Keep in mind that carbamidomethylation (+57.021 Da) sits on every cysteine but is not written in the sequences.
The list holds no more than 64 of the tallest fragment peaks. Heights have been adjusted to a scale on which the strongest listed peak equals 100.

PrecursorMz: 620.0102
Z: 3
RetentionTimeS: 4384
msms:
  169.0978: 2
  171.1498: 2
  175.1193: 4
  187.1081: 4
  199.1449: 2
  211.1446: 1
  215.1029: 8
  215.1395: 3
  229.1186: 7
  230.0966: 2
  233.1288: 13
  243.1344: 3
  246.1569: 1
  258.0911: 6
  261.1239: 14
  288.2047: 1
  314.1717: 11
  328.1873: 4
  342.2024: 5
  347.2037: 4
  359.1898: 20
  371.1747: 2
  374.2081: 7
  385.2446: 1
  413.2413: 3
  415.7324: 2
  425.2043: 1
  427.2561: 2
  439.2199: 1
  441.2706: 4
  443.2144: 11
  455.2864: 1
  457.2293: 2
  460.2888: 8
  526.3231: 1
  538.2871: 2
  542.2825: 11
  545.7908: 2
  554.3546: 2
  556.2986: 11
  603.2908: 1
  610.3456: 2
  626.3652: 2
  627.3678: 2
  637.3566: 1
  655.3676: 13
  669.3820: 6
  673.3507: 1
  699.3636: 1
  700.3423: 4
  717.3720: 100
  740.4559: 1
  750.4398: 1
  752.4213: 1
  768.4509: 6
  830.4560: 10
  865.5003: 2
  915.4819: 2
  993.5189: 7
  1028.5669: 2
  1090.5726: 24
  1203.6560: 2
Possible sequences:
1) VDVVEILPYLPCLTAR (prob. 99%)
Molecular formula: C85H140N20O24S; Monoisotopic mass: 1857.0070 Da; Precursor mass error: +0.9 ppm; Explained intensity: 89%; Bonds covered: 13 of 15; Protein's organism: Homo sapiens; Observed mass: 1857.009 Da; Termini: one end was not made by the enzyme
Marked peaks: [(175.1193, "y1"), (246.1569, "y2"), (347.2037, "y3"), (460.2888, "y4"), (717.3720, "y6"), (359.1898, "y6^2"), (830.4560, "y7"), (415.7324, "y7^2"), (993.5189, "y8"), (1090.5726, "y9"), (545.7908, "y9^2"), (1203.6560, "y10"), (215.1029, "b2"), (314.1717, "b3"), (413.2413, "b4"), (542.2825, "b5"), (655.3676, "b6"), (768.4509, "b7"), (865.5003, "b8"), (1028.5669, "b9"), (603.2908, "y5-NH3"), (699.3636, "y6-H2O"), (700.3423, "y6-NH3"), (637.3566, "b6-H2O"), (750.4398, "b7-H2O"), (187.1081, "a2"), (385.2446, "a4"), (627.3678, "a6"), (740.4559, "a7"), (171.1498, "internal VV-CO"), (199.1449, "internal VV"), (211.1446, "internal LP"), (215.1395, "internal LT"), (229.1186, "internal VE"), (230.0966, "internal PC-CO"), (233.1288, "internal PY-CO"), (243.1344, "internal EI"), (258.0911, "internal PC"), (261.1239, "internal PY"), (328.1873, "internal VVE"), (342.2024, "internal VEI"), (371.1747, "internal LPC"), (374.2081, "internal LPY"), (441.2706, "internal VVEI"), (443.2144, "internal DVVE"), (455.2864, "internal VEIL")]

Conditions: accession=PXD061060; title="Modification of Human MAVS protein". Sample: Homo sapiens. Recorded for this sample: strain: HEK293; material: immunoprecipitated MAVS protein gel band; genotype: MAVS overexpression (plasmid transfection); time: 24 h after transfection; extract: MAVS immunoprecipitation, in-gel trypsin digest. The peptides come from proteins digested with trypsin. Acquisition details: instrument Orbitrap Exploris 480, fragmentation HCD.